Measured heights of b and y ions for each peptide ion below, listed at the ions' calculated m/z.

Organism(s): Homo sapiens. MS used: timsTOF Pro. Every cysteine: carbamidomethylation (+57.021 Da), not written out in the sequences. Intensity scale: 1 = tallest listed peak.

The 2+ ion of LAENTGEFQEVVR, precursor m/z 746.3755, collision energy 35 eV
314.171  0.581 b3;
502.298  0.752 y4;
529.262  0.983 b5;
586.283  0.461 b6;
630.357  0.837 y5;
777.425  0.521 y6;
906.468  0.367 y7;
963.489  0.889 y8;
990.453  0.479 b9;
1064.537  1.000 y9;
1178.580  0.897 y10;
1307.623  0.539 y11

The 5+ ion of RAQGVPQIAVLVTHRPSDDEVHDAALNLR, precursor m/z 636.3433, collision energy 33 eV
288.203  0.419 y2;
356.204  0.791 b3;
369.206  0.713 b7(2+);
402.246  0.558 y3;
413.226  0.667 b4;
425.748  0.938 b8(2+);
455.249  0.806 y8(2+);
461.267  0.093 b9(2+);
504.783  0.845 y9(2+);
512.294  1.000 b5;
515.330  0.721 y4;
569.304  0.706 y10(2+);
586.367  0.473 y5;
626.818  0.667 y11(2+);
657.404  0.806 y6;
737.405  0.388 b7;
772.431  0.481 y7;
776.374  0.542 y14(2+);
850.489  0.248 b8;
862.508  0.504 b16(2+);
909.490  0.589 y8;
921.526  0.574 b9;
1008.559  0.209 y9;
1079.554  0.760 y19(2+);
1164.606  0.969 y21(2+);
1252.628  0.488 y11;
1551.740  0.357 y14

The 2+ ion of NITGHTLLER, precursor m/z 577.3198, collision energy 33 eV
304.162  0.557 y2;
417.246  0.497 y3;
530.330  0.186 y4;
631.377  0.653 y5;
737.394  0.389 b7;
768.436  1.000 y6;
825.458  0.497 y7;
926.505  0.407 y8

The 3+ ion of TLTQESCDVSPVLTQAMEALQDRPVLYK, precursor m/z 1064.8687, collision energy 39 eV
215.139  1.000 b2;
444.245  0.538 b4;
573.288  0.226 b5;
619.381  0.263 y5;
831.438  0.403 y14(2+);
890.509  0.500 y7;
935.378  0.543 b8;
1034.446  0.511 b9;
1036.564  0.527 y18(2+);
1080.080  0.769 y19(2+);
1187.128  0.495 y21(2+);
1310.659  0.452 y23(2+)

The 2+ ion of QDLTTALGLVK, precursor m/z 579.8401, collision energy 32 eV
244.093  0.470 b2;
357.177  0.240 b3;
359.265  0.198 y3;
416.287  0.269 y4;
458.225  0.290 b4;
529.371  0.237 y5;
600.408  0.187 y6;
701.456  1.000 y7;
800.415  0.237 b8;
802.503  0.371 y8;
915.587  0.350 y9;
1030.614  0.322 y10

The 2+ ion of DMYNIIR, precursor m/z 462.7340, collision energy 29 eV
288.203  0.237 y2;
401.287  0.254 y3;
515.330  0.432 y4;
678.393  1.000 y5;
809.434  0.154 y6